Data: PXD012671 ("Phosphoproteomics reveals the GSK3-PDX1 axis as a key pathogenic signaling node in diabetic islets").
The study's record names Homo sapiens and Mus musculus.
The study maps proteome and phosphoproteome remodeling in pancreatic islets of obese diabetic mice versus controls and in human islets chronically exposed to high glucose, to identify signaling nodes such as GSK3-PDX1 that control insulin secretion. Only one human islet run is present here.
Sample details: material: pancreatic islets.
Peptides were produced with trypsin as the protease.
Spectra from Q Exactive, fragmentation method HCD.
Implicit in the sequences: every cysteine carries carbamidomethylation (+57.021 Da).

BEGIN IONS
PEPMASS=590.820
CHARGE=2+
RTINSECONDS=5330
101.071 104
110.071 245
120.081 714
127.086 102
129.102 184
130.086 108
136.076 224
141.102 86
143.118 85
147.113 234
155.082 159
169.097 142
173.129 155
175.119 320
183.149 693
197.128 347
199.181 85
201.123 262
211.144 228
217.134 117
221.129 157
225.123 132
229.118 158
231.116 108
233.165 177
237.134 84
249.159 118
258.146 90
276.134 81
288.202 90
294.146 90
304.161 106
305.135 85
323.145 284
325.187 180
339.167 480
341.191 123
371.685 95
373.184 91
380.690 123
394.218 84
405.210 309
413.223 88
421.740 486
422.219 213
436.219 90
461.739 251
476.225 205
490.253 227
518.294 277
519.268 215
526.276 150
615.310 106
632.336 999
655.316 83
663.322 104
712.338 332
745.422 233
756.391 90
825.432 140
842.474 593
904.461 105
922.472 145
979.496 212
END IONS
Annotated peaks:
* 175.119 = y1
* 304.161 = y2
* 405.210 = y3
* 518.294 = y4
* 632.336 = y5
* 745.422 = y6
* 842.474 = y7
* 421.740 = y7 2+
* 225.123 = b2
* 339.167 = b3
* 436.219 = b4
* 615.310 = y5-NH3
* 413.223 = y7-NH3 2+
* 197.128 = a2
* 325.187 = internal-LNP
* 101.071 = Imm-Q
Rank 1: [-17.0265]-QLNPINLTER (firm, 99%)
Mods: cyclisation to pyroglutamate on the N-terminus
Explained intensity: 37%
Bonds covered: 8 of 9
Protein: RNA 3'-terminal phosphate cyclase (RTCA, O00442)
Protein positions: 177-186
Taxon: Homo sapiens
Precursor neutral mass: 1179.625 Da